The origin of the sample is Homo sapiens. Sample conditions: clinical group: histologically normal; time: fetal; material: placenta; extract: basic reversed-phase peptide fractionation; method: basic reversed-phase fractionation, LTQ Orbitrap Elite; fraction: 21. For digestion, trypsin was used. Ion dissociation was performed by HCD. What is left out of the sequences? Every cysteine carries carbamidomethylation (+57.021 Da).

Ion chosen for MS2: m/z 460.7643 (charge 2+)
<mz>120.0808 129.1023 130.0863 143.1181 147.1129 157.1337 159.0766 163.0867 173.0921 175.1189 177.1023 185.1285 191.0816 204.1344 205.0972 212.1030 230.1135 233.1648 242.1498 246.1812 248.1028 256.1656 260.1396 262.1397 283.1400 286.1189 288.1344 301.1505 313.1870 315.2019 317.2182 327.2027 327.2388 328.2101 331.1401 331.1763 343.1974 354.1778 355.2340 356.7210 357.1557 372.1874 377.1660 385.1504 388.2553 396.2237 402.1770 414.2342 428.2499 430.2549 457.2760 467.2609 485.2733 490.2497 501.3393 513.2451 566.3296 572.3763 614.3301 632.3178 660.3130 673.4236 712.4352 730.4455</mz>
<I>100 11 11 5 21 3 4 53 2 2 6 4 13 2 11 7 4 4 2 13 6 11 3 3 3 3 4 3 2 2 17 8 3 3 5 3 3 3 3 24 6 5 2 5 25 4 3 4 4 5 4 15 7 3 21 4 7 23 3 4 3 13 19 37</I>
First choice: [Carbamyl]-FGTAIAAVK (99%)
Modified residues: carbamylation on the N-terminus
Molecular formula: C42H69N11O12
Calculated monoisotopic mass: 919.5127 Da
Precursor mass error: +1.4 ppm
Share of listed intensity explained: 76%
Protein: Integrin alpha-1 (ITGA1, P56199)
Location: 571-579
Observed mass: 919.514 Da
Matched peaks: 147.1129: y(1), 246.1812: y(2), 317.2182: y(3), 388.2553: y(4), 501.3393: y(5), 572.3763: y(6), 673.4236: y(7), 730.4455: y(8), 191.0816: b(1), 248.1028: b(2), 129.1023: y(1)-H2O, 130.0863: y(1)-NH3, 328.2101: y(7)-H2O²⁺, 712.4352: y(8)-H2O, 356.7210: y(8)-H2O²⁺, 331.1401: b(3)-H2O, 402.1770: b(4)-H2O, 163.0867: a(1), 157.1337: internal-AI-CO, 159.0766: internal-GT, 173.0921: internal-TA, 185.1285: internal-AI, 212.1030: internal-GTA-H2O, 230.1135: internal-GTA, 242.1498: internal-AAV, 256.1656: internal-AIA, 327.2027: internal-AIAA, 343.1974: internal-GTAI, 355.2340: internal-IAAV, 120.0808: imm. F